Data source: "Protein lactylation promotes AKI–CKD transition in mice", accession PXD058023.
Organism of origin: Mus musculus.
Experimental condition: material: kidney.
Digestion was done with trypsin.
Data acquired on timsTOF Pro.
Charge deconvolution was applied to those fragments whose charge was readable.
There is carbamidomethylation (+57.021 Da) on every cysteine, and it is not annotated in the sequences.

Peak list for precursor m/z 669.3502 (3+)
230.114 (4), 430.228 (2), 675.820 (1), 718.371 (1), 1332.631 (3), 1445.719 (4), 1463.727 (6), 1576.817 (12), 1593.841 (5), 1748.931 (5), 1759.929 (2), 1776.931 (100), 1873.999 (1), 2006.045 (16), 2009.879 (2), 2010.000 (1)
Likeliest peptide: ALNDHHVYLEGTLLK[Lactyl]PN
Estimated probability: 40%
Lower-ranked matches: something unlisted [60%]
Neutral mass: 2005.029 Da
Peak assignments:
b15	1776.931
parent	2006.045
b14	1576.817
b13	1463.727
a15	1748.931
y2	230.114
b13-H2O	1445.719
b12-H2O	1332.631
y3	430.228
b16	1873.999
b12++	675.820